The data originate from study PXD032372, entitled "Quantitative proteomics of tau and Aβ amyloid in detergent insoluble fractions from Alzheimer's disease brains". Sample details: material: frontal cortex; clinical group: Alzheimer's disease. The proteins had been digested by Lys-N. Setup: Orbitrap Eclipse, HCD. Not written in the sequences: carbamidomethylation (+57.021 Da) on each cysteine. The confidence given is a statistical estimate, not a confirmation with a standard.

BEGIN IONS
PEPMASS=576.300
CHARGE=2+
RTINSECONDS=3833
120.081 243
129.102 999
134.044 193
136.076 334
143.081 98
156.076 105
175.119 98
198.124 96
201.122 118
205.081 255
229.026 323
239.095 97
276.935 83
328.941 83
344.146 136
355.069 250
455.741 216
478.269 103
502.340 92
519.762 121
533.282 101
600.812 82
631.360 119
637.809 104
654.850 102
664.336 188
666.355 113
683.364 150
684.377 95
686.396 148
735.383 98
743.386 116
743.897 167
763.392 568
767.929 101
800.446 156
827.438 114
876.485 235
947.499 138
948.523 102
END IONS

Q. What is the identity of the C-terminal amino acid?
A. Aspartate [D].

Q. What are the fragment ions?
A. 134.044 y1 +D, 205.081 y2 +A, 664.336 b6, 763.392 b7 +V, 876.485 b8 +L, 198.124 b2-H2O, 136.076 Imm-Y

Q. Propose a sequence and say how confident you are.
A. KSGDLYVLAAD (secure)

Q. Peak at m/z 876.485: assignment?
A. The ion b8 gives the peak at m/z 876.485; it corresponds to the first 8 residues (KSGDLYVL), charge 1+.

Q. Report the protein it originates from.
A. Isoleucine--tRNA ligase, mitochondrial (IARS2, Q9NSE4), residues 325 to 335.

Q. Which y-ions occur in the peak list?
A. y1 and y2.

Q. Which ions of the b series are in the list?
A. b6, b7 and b8.